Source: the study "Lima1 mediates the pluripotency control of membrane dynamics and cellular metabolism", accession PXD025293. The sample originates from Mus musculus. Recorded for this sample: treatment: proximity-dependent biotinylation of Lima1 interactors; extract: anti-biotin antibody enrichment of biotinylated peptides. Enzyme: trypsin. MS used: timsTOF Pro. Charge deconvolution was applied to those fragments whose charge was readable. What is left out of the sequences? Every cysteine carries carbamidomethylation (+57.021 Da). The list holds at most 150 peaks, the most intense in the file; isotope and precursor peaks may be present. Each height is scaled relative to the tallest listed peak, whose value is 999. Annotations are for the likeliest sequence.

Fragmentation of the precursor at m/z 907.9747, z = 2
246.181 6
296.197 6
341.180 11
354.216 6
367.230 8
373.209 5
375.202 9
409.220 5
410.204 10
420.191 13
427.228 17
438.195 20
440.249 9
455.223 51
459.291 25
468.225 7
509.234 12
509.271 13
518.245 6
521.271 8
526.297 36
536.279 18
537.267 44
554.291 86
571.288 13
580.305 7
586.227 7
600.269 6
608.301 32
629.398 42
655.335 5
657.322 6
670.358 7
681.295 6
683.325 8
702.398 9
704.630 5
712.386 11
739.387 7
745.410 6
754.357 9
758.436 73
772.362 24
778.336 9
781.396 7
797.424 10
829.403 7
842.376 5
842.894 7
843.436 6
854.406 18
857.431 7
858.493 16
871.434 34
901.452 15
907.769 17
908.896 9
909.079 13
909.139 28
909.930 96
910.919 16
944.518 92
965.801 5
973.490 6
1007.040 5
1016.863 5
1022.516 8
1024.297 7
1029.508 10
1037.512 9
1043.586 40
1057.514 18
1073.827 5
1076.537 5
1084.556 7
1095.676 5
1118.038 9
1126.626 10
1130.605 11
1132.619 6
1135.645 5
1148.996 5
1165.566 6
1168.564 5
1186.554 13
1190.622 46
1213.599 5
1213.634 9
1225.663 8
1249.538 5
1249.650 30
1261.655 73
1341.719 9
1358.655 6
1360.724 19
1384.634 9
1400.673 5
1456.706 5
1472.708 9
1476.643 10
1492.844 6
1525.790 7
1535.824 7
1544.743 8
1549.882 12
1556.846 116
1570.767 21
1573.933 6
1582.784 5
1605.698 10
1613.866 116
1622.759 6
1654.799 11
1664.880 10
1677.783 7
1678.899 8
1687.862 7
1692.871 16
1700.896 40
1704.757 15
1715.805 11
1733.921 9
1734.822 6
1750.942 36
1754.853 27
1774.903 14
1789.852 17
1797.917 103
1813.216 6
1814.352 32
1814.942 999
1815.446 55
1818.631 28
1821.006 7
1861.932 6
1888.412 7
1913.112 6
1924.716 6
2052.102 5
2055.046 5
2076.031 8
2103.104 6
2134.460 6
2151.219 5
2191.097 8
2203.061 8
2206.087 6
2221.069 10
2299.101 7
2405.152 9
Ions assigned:
246.181: y2
459.291: y4
629.398: y6
758.436: y7
944.518: y8
1043.586: y9
1190.622: y10
1261.655: y11
1360.724: y12
1556.846: y14
1613.866: y15
1700.896: y16
455.223: b5
554.291: b6
772.362: b8
871.434: b9
1057.514: b10
1186.554: b11
1126.626: y10-64
1492.844: y14-64
438.195: b5-17
536.279: b6-18
537.267: b6-17
608.301: b7-17
754.357: b8-18
854.406: b9-17
427.228: a5
526.297: a6
843.436: a9
1029.508: a10
1814.942: precursor
296.197: int PVV
341.180: int SGPV
367.230: int PVVA
Matches:
1) NSGPVVAM(ox)VWEGLNVVK [99%]
Formula: C81H131N21O24S | Calculated monoisotopic mass: 1813.9397 Da | Precursor error: -2.6 ppm | Explained intensity: 62% | Cleavages seen: 12 of 16 | Observed mass: 1813.935 Da | Order not shown by the fragments: P4-V5, G12-L13, N14-V15, V16-K17